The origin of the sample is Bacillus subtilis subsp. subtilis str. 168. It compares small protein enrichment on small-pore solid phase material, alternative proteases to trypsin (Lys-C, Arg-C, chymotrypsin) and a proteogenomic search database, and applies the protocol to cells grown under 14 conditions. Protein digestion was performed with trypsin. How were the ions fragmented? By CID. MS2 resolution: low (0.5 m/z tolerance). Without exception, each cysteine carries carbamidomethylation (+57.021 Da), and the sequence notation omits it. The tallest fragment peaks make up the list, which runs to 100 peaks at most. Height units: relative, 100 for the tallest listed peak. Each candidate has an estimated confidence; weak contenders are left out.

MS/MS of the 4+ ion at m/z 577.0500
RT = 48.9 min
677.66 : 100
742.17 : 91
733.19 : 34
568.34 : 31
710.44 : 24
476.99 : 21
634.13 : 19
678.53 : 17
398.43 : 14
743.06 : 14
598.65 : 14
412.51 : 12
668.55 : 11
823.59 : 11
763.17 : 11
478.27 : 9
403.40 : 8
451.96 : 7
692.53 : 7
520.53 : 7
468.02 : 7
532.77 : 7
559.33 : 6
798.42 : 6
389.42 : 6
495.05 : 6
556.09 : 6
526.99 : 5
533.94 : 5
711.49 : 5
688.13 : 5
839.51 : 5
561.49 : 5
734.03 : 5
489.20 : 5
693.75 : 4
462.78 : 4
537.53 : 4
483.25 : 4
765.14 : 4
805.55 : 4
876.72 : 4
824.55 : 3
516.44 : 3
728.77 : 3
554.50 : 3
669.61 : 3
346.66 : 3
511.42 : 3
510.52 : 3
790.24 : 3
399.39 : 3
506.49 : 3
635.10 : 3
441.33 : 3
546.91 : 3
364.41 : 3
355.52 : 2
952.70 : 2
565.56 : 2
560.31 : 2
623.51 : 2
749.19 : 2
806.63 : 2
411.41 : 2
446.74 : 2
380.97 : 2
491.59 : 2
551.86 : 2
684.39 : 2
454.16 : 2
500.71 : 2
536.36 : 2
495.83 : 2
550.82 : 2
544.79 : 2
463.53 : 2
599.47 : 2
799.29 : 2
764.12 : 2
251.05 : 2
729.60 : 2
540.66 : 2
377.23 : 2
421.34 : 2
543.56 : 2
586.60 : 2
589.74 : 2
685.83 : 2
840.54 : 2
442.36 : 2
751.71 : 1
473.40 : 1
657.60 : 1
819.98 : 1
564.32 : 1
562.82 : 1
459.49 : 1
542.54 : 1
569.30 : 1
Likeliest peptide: IIHGSDSLESAEREINIFFK (prob. 0.99)
Modifications: none
Intensity explained: 56%
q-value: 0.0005
Residues the ladder does not order: I1-H3, G4-D6, E12-E14, F18-K20
Peak identities: b3+ (364.41) | b4-H2O+ (403.40) | b8++ (412.51) | y3+ (441.33) | b9++ (476.99) | y4+ (554.50) | y9++ (598.65) | b6+ (623.51) | y10++ (634.13) | y5+ (668.55) | y5+ M+1 (669.61) | y11++ (677.66) | b7+ (710.44) | b7+ M+1 (711.49) | y12-H2O++ (733.19) | y12++ (742.17) | b14++ (763.17) | b8-H2O+ (805.55) | b8-H2O+ M+1 (806.63) | b8+ (823.59) | b8+ M+1 (824.55) | b9+ (952.70)